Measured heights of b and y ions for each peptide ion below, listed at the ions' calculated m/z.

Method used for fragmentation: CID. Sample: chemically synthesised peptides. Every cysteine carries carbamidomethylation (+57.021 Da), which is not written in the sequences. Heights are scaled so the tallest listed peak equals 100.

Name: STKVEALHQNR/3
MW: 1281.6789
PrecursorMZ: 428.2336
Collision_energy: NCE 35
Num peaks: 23
175.119 6 y1
189.087 11 b2
277.643 63 y4^2
289.162 12 y2
317.182 4 b3
334.185 10 y5^2
365.211 88 b7^2
369.704 35 y6^2
416.250 54 b4
417.220 93 y3
433.740 5 b8^2
483.759 100 y8^2
497.769 7 b9^2
545.293 10 b5
547.807 95 y9^2
554.279 45 y4
554.791 13 b10^2
598.331 9 y10^2
616.330 12 b6
667.363 2 y5
729.414 16 b7
738.401 4 y6
867.443 2 y7

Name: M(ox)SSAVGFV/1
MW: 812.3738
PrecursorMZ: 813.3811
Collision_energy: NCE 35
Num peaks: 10
235.075 3 b2
265.155 2 y2
322.176 4 y3
393.144 17 b4
421.245 10 y4
492.212 74 b5
549.234 16 b6
579.314 18 y6
666.346 3 y7
696.302 100 b7

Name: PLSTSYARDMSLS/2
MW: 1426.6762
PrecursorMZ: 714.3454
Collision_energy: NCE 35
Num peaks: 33
211.144 8 b2
219.134 4 y2
298.176 14 b3
306.166 2 y3
354.671 2 y6^2
399.224 5 b4
437.206 5 y4
438.732 3 b8^2
471.721 1 y8^2
486.256 8 b5
496.246 28 b9^2
515.237 3 y9^2
552.233 12 y5
561.766 19 b10^2
565.761 4 y10^2
605.282 62 b11^2
609.277 27 y11^2
649.319 10 b6
661.824 100 b12^2
665.819 12 y12^2
708.334 8 y6
720.356 5 b7
779.372 41 y7
876.457 28 b8
942.435 44 y8
991.484 23 b9
1029.467 37 y9
1122.525 40 b10
1130.515 28 y10
1209.557 28 b11
1217.547 86 y11
1322.641 2 b12
1330.631 6 y12

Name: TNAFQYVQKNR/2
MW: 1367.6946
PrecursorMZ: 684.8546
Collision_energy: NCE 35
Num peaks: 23
216.098 11 b2
287.135 26 b3
289.162 13 y2
404.227 4 y6^2
417.257 22 y3
434.203 7 b4
468.257 9 y7^2
541.791 35 y8^2
545.315 48 y4
562.262 52 b5
577.309 46 y9^2
597.799 20 b10^2
634.331 37 y10^2
644.384 59 y5
725.325 11 b6
807.447 100 y6
824.394 20 b7
935.506 74 y7
952.452 20 b8
1080.547 4 b9
1082.574 30 y8
1153.611 13 y9
1194.590 7 b10

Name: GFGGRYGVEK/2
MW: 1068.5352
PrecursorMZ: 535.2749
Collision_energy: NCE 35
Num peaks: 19
205.097 7 b2
262.119 2 b3
276.155 12 y2
375.224 3 y3
376.208 1 y6^2
404.719 5 y7^2
432.245 7 y4
433.230 55 y8^2
462.222 2 b9^2
475.241 12 b5
506.764 17 y9^2
595.309 10 y5
638.305 6 b6
695.326 6 b7
751.410 2 y6
794.394 63 b8
808.431 7 y7
865.453 54 y8
923.437 100 b9

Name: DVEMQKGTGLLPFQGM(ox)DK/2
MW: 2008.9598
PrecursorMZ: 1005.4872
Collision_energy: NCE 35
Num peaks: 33
344.145 4 b3
466.197 6 y4
475.186 6 b4
594.255 4 y5
603.244 6 b5
704.369 4 y13^2
731.339 4 b6
741.324 6 y6
768.398 4 y14^2
788.361 6 b7
801.403 12 b15^2
833.918 12 y15^2
838.376 100 y7
874.921 6 b16^2
889.408 14 b8
898.440 12 y16^2
932.434 6 b17^2
946.430 6 b9
947.974 30 y17^2
951.460 70 y8
1059.514 10 b10
1064.544 6 y9
1121.566 22 y10
1172.598 42 b11
1222.614 10 y11
1269.651 2 b12
1279.635 54 y12
1407.730 18 y13
1416.719 6 b13
1535.789 4 y14
1544.778 10 b14
1748.835 2 b16
1863.862 4 b17

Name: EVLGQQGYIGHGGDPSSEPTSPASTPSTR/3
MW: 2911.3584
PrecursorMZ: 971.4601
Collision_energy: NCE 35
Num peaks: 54
324.669 1 y6^2
399.224 1 b4
408.714 3 y8^2
452.230 2 y9^2
460.251 16 y4
527.282 2 b5
551.280 21 y11^2
561.299 8 y5
615.802 2 y12^2
648.331 10 y6
655.341 3 b6
659.318 2 y13^2
706.334 4 b14^2
712.362 2 b7
719.368 4 y7
751.360 57 y15^2
798.376 4 b16^2
808.874 2 y16^2
816.421 67 y8
841.892 4 b17^2
865.895 7 y18^2
875.426 4 b8
903.453 20 y9
906.413 46 b18^2
934.424 6 y19^2
954.940 5 b19^2
962.935 7 y20^2
988.510 5 b9
1004.501 7 y10
1005.464 10 b20^2
1019.477 22 y21^2
1048.980 19 b21^2
1101.009 1 y22^2
1101.553 100 y11
1129.520 41 y23^2
1133.025 1 b23^2
1176.541 7 b24^2
1182.590 3 b11
1193.549 20 y24^2
1227.064 2 b25^2
1230.596 7 y12
1239.612 1 b12
1257.578 5 y25^2
1286.089 37 y26^2
1296.633 2 b13
1317.628 6 y13
1319.107 3 b27^2
1342.631 14 y27^2
1404.660 1 y14
1411.660 25 b14
1501.713 14 y15
1595.745 1 b16
1682.777 2 b17
1811.819 10 b18

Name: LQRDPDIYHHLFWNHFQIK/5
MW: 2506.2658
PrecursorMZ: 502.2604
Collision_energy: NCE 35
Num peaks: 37
224.799 1 y5^3
242.150 3 b2
257.143 24 b4^2
268.166 1 y4^2
336.695 4 y5^2
363.182 9 b6^2
380.193 1 b9^3
388.255 2 y3
411.557 1 y9^3
419.725 3 b7^2
425.879 6 b10^3
457.244 37 y10^3
463.574 2 b11^3
486.756 8 y7^2
513.278 32 b4
535.324 8 y4
557.284 20 y12^3
560.290 16 y8^2
569.786 15 b9^2
594.979 77 y13^3
612.637 7 b14^3
616.832 16 y9^2
633.321 21 y14^3
638.315 7 b10^2
658.324 2 b15^3
665.672 100 y15^3
672.383 2 y5
685.362 8 y10^2
694.857 2 b11^2
707.346 2 b16^3
725.358 4 b6
750.033 9 b17^3
753.891 3 y11^2
786.426 1 y6
835.423 2 y12^2
891.965 2 y13^2
1001.505 1 b8